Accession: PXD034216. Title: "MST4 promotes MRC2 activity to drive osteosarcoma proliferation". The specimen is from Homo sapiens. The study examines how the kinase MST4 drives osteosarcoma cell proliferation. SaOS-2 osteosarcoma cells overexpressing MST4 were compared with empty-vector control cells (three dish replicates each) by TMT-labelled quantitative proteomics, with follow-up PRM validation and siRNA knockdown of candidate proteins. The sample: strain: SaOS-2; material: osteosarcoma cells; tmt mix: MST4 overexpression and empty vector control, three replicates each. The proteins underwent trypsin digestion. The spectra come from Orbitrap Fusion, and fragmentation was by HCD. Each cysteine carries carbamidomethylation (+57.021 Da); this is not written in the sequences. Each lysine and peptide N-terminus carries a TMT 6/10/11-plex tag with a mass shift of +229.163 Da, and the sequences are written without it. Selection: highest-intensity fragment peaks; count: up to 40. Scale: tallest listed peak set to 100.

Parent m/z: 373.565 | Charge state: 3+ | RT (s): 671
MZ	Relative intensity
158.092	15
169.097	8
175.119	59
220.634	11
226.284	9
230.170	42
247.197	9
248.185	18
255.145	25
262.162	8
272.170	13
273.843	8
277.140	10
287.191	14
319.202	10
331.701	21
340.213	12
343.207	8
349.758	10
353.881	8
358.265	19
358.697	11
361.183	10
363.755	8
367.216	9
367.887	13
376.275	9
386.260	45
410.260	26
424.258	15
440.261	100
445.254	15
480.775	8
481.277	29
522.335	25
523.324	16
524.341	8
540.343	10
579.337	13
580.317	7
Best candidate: GVHRPAPR (0.90)
Elemental formula: C46[13C]4H84N17[15N]O11; Matched intensity: 65%; Bonds covered: 7 of 7; Protein: Chromosome transmission fidelity protein 18 homolog (CHTF18, Q8WVB6); Protein positions: 886-893; Taxon: Homo sapiens; Observed mass: 1117.673 Da; Residues whose order the peaks leave open: none
Interpreted peaks: 158.092 y1-NH3, 169.097 int(PA), 175.119 y1, 220.634 y4^2, 230.170 intact tag, 255.145 y2-NH3, 262.162 b3^2, 272.170 y2, 287.191 b1, 331.701 b4-NH3^2, 340.213 b4^2, 343.207 y3, 358.265 a2, 358.697 y6-NH3^2, 367.216 y6^2, 367.887 prec-NH3^3, 386.260 b2, 424.258 b6^2, 440.261 y4, 579.337 y5-NH3